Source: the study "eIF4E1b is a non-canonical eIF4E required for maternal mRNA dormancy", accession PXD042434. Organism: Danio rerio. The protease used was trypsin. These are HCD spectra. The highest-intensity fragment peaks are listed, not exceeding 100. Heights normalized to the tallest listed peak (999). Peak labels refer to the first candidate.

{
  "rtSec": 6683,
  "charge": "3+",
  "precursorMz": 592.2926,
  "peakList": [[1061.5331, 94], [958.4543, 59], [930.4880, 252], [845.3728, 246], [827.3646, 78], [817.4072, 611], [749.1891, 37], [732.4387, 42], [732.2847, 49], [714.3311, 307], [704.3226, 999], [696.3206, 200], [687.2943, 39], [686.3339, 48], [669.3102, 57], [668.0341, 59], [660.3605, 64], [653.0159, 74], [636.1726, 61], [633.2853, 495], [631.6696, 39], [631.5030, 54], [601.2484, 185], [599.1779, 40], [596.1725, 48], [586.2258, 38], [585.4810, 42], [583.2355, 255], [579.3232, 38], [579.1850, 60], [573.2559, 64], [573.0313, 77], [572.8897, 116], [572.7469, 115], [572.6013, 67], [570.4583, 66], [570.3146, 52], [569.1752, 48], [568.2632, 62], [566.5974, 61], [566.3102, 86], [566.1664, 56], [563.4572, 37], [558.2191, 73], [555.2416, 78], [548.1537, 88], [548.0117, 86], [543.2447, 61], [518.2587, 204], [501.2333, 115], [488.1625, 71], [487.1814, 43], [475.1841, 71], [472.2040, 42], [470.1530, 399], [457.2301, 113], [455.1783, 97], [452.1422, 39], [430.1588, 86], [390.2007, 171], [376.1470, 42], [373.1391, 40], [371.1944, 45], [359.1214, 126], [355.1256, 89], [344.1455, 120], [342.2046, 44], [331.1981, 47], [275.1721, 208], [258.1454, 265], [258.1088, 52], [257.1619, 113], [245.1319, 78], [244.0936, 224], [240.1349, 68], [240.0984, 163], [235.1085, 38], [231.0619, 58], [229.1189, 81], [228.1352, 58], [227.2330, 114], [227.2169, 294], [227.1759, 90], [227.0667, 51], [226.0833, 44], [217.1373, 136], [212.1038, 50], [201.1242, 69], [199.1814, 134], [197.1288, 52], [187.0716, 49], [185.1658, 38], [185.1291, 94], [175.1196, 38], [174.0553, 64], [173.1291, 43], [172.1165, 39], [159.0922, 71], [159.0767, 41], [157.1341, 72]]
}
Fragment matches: y2 +QK 275.1721; y3 +D 390.2007; y4 +Q 518.2587; y5 +D 633.2853; y6 +A 704.3226; y7 +L 817.4072; y8 +L 930.4880; y9 +M 1061.5331; b2 +EQ 258.1088; b3 +D 373.1391; b4 +D 488.1625; b5 +L 601.2484; b6 +L 714.3311; b7 +M 845.3728; b8 +L 958.4543; y2-H2O 257.1619; y2-NH3 258.1454; y4-NH3 501.2333; y6-NH3 687.2943; b2-H2O 240.0984; b3-H2O 355.1256; b4-H2O 470.1530; b5-H2O 583.2355; b6-H2O 696.3206; b7-H2O 827.3646; a5 573.2559; a6 686.3339; int LA-CO 157.1341; int AD-CO 159.0767; int LA 185.1291; int AD 187.0716; int LL-CO 199.1814; int DL-CO 201.1242; int LM-CO 217.1373; int LL 227.1759; int DL 229.1189; int DD 231.0619; int QD 244.0936; int LM 245.1319; int DLL 342.2046; int DDL 344.1455; int QDD 359.1214; int ADQD 430.1588; int DDLL 457.2301; int QDDL 472.2040; int DQDQ 487.1814
Best hit: EQDDLLMLLADQDQK
Posterior probability: 0.99
Not ruled out: none found
Modifications: none | Formula: C74H123N19O29S | Theoretical neutral mass: 1773.8455 Da | Matched intensity: 69% | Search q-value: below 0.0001 | Source protein: General vesicular transport factor p115 (uso1, Q7ZW40) | Location: 901-915 | Precursor neutral mass: 1773.856 Da | Stretches of unproven order: E1-Q2, Q14-K15